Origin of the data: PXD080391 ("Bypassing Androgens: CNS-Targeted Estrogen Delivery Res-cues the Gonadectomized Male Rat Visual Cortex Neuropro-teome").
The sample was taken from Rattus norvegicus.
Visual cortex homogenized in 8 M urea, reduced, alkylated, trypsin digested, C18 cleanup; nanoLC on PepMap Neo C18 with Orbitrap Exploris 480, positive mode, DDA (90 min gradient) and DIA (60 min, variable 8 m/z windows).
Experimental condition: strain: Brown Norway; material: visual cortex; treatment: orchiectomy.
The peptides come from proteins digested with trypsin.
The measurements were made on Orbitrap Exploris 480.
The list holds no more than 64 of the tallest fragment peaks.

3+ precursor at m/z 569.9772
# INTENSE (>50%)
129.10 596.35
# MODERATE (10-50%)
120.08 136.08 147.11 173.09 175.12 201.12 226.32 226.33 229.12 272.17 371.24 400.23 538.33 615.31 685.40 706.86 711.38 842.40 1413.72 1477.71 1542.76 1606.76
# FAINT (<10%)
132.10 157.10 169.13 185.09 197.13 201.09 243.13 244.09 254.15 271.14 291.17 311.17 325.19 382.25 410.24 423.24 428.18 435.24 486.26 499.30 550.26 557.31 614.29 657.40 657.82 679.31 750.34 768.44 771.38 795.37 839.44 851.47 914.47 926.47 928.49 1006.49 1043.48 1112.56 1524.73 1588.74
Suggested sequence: KPGVGVFPSQDPVQPR (prob. 99%)
PTMs: none; Theoretical neutral mass: 1706.9104 Da; Mass error: -0.4 ppm; Intensity explained: 41%; Protein match: Isoform 2 of Synergin gamma (Synrg, Q9JKC9-2); Protein positions: 192-207; Species: Rattus norvegicus; Stretches of unproven order: K1-V4, G5-V6
Fragment matches: 596.35 y5, 685.40 b7, 120.08 imm F, 175.12 y1, 711.38 y6, 538.33 b6, 272.17 y2, 400.23 y3, 428.18 PSQD internal, 499.30 y4, 926.47 y8, 839.44 y7, 382.25 b4, 557.31 PGVGVF internal, 410.24 PGVGV internal, 325.19 PVQ internal, 657.40 a7, 1006.49 y9-NH3, 254.15 PGV internal, 1112.56 b11, 851.47 b9-H2O, 311.17 PGVG internal